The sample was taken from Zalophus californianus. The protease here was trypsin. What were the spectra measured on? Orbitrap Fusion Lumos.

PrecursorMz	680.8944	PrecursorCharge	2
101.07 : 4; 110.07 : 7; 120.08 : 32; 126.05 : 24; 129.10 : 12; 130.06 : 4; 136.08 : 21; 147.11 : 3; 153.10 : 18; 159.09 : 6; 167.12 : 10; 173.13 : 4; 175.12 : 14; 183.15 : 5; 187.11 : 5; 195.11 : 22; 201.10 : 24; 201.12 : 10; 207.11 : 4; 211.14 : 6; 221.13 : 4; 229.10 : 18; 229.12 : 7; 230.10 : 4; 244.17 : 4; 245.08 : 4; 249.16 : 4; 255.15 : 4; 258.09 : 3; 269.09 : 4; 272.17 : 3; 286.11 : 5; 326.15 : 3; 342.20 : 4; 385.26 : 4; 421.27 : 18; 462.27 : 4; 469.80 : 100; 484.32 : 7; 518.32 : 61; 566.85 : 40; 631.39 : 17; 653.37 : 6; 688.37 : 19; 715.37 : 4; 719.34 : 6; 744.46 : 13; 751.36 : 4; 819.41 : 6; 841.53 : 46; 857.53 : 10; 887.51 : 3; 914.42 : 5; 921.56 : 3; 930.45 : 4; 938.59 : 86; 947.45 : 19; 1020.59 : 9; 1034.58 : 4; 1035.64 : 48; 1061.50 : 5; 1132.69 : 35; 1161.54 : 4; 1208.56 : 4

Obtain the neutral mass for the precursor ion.
In daltons, 1359.774, from (m/z − 1.00728) × 2.

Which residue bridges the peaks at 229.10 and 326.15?
Difference 97.05, in line with proline (P) (residue mass 97.05).

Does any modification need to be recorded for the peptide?
None to report.

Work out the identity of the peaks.
y8++ 469.80, y8 938.59, y9++ 518.32, y9 1035.64, y7 841.53, y10++ 566.85, y10 1132.69, F immonium 120.08, a2 201.10, internal PP 195.11, b2 229.10, y7++ 421.27, y5 631.39, y1 175.12, internal PP-CO 167.12, y4 484.32, internal PL 211.14, internal PL-CO 183.15, y2-NH3 255.15, y3 385.26, y8-NH3 921.56, y2 272.17, b3 326.15

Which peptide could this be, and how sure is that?
* PMPPPPLFVLPR - 99%

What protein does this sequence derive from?
Fetuin-B (FETUB, A0A6J2CI66), residues 22 to 33.